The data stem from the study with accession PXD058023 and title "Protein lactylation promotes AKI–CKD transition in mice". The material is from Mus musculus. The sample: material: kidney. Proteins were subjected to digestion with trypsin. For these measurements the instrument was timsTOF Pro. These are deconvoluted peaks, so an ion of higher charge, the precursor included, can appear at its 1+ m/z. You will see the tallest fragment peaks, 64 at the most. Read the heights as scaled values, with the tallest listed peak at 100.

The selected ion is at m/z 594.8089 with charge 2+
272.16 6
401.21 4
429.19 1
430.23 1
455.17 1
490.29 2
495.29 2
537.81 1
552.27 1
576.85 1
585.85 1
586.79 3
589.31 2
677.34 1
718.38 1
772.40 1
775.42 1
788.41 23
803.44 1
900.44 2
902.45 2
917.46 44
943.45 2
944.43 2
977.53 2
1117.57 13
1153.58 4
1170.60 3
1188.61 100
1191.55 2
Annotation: {"589.31": "y5", "788.41": "y7", "917.46": "y8", "1117.57": "y9", "272.16": "b2", "401.21": "b3", "943.45": "b8", "900.44": "y8-NH3", "1188.61": "precursor"}
Peptide candidates:
1. AK(lac)EAQDDLVK (confidence 75%)